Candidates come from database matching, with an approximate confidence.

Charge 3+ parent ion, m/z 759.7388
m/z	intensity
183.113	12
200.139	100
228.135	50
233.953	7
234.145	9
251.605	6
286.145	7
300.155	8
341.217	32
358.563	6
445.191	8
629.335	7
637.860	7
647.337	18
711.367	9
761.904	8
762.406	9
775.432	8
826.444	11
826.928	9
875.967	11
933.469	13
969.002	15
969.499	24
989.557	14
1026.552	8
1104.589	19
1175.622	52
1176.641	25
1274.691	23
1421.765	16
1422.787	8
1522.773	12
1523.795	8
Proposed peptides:
1. NLLADVETFVADTLKGENLSK (firm, 99%)
Molecular formula: C100H165N25O35
Monoisotopic mass: 2276.1900 Da
Bond coverage: 14 of 20
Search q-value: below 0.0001
Protein match: Src kinase-associated phosphoprotein 2 (Skap2, Q3UND0)
Location: 19-39
Protein's organism: Mus musculus
Order not fixed by the main ion series: N1-L2, T13-L14, G16-L19, S20-K21
Peak identities:
  200.139 a2
  228.135 b2
  234.145 y2
  300.155 internal LAD
  341.217 b3
  445.191 internal DVET
  629.335 y6-H2O
  637.860 y12 2+
  647.337 y6
  761.904 y14 2+
  762.406 y14 2+ isotope
  775.432 y7
  826.444 y15 2+
  875.967 y16 2+
  933.469 y17 2+
  969.002 y18 2+
  969.499 y18 2+ isotope
  989.557 y9
  1104.589 y10
  1175.622 y11
  1274.691 y12
  1421.765 y13

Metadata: The biological material was derived from Mus musculus. The peptides come from proteins digested with trypsin. MS2 spectra: HCD, acquired on Orbitrap Exploris 480.